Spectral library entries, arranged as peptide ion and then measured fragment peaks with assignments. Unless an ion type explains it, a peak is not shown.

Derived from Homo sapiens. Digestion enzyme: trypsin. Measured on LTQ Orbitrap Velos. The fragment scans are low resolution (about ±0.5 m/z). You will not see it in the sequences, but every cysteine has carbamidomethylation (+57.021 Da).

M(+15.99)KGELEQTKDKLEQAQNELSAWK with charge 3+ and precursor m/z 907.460
m/z:1222.9 intensity:99 ion:y21^2+
m/z:1194.6 intensity:100 ion:y20^2+ or b21^2+
m/z:1177.7 intensity:36 ion:b10 13C
m/z:1176.5 intensity:39 ion:b10
m/z:1073.6 intensity:53 ion:y18^2+
m/z:1046.6 intensity:54 ion:y9
m/z:975.4 intensity:49 ion:y8
m/z:873.5 intensity:77 ion:b15^2+
m/z:837.9 intensity:52 ion:b14^2+
m/z:773.8 intensity:94 ion:b13^2+
m/z:772.8 intensity:62 ion:y13^2+
Reliability: very high, 99%

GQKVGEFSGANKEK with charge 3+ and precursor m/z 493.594
m/z:733.3 intensity:5 ion:y7
m/z:711.4 intensity:3 ion:y13^2+
m/z:666.8 intensity:9 ion:b13^2+
m/z:647.4 intensity:100 ion:y12^2+
m/z:646.2 intensity:14 ion:y6
m/z:628.3 intensity:2 ion:y6-18
m/z:600.3 intensity:3 ion:b6 13C
m/z:599.2 intensity:10 ion:b6
m/z:583.3 intensity:46 ion:y11^2+
m/z:533.9 intensity:20 ion:y10^2+
m/z:518.3 intensity:8 ion:y4
m/z:445.8 intensity:5 ion:b9^2+
m/z:440.8 intensity:23 ion:y8^2+
m/z:413.1 intensity:6 ion:b4
m/z:367.2 intensity:13 ion:y7^2+
m/z:186.0 intensity:6 ion:b2
m/z:169.0 intensity:4 ion:b2-17
Reliability: very high, 98%